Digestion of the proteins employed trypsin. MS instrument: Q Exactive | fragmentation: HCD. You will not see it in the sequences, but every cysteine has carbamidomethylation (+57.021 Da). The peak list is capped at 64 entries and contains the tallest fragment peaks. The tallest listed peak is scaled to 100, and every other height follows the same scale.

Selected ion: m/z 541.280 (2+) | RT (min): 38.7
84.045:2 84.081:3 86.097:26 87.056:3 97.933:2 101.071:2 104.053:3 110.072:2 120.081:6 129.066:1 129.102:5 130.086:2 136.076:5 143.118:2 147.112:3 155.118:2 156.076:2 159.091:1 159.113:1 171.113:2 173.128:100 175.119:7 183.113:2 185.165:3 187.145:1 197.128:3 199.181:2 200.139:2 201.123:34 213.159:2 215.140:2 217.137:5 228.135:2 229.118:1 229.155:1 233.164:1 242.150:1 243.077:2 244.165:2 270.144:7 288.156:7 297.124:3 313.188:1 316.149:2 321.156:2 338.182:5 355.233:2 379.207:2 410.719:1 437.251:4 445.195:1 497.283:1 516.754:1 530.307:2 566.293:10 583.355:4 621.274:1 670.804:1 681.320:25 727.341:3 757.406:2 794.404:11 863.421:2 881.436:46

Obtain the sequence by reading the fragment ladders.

At charge 2+, a precursor m/z of 541.280 gives a neutral mass of 1080.545 Da.

For the y series, read from the C-terminus and start from water plus a proton (19.018):
y1 175.119: +156.101 = R
y2 338.182: +163.063 = Y
y3 437.251: +99.069 = V
y4 566.293: +129.042 = E
y5 681.320: +115.027 = D
y6 794.404: +113.084 = L/I
y7 881.436: +87.032 = S
From the end of the y ladder to the whole peptide (MH+): 200.12 = a gap that fits L/I + S, or T + V (order open)

The b series is read from the N-terminus and starts from a proton (1.007):
b2 201.123: +200.116 = a gap that fits L/I + S, or T + V (order open)
b3 288.156: +87.033 = S

What the steps support is <200.116>SLDEVYR; they leave the rest open. L is written for L/I.

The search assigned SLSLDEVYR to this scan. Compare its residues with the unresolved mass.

The gap of 200.116 is SL, calculated 200.116.
Calculated mass 1080.545 Da; observed 1080.545 Da.

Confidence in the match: high
What each peak is:
| m/z | ion |
|---|---|
| 175.12 | y1 +R |
| 338.18 | y2 +Y |
| 437.25 | y3 +V |
| 566.29 | y4 +E |
| 681.32 | y5 +D |
| 794.40 | y6 +L |
| 881.44 | y7 +S |
| 201.12 | b2 +SL |
| 288.16 | b3 +S |
| 321.16 | y2-NH3 |
| 863.42 | y7-H2O |
| 183.11 | b2-H2O |
| 270.14 | b3-H2O |
| 173.13 | a2 |
| 229.12 | internal LD |
| 316.15 | internal SLD |
| 445.20 | internal SLDE |
| 84.05 | immonium E-H2O |
| 86.10 | immonium L/I |
| 136.08 | immonium Y |